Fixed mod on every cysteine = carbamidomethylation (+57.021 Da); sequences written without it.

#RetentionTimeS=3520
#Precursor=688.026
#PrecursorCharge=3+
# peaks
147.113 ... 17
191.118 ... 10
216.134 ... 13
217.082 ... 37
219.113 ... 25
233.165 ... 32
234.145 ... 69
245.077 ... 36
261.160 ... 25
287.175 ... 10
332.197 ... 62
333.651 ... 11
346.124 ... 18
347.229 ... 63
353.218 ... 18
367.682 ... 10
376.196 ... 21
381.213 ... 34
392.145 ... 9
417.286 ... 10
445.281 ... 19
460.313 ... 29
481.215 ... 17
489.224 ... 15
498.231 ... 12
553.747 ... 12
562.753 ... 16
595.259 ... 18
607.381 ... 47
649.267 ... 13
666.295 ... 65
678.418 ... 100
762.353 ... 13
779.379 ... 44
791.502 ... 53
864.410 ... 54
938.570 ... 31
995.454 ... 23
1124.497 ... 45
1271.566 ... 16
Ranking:
#1 NTQHNALTDEFLAFILSK, probability 99%
Mods: none
Theoretical neutral mass: 2061.0531 Da
Share of listed intensity explained: 87%
Bonds covered: 13 of 17
Precursor neutral mass: 2061.056 Da
Order not shown by the fragments: N1-H4, T8-D9
Identified fragments:
678.418 y6
234.145 y2
666.295 b6
347.229 y3
332.197 FLA internal
791.502 y7
607.381 y5
1124.497 b10
779.379 b7
217.082 TD internal
245.077 DE internal
233.165 FL-CO internal
938.570 y8
460.313 y4
219.113 AF internal
261.160 FL internal
995.454 b9
445.281 LAFI internal
595.259 b5
346.124 TDE internal
481.215 b4
147.113 y1
562.753 b10 2+
1271.566 b11
489.224 b9-H2O 2+
649.267 b6-NH3
762.353 b7-NH3
216.134 y2-H2O
498.231 b9 2+
553.747 b10-H2O 2+
333.651 b6 2+
191.118 AF-CO internal
392.145 DEF internal

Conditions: The sample analysed here came from Aliivibrio salmonicida LFI1238. Protease: trypsin. The measurements used Q Exactive as the mass spectrometer and HCD for fragmentation.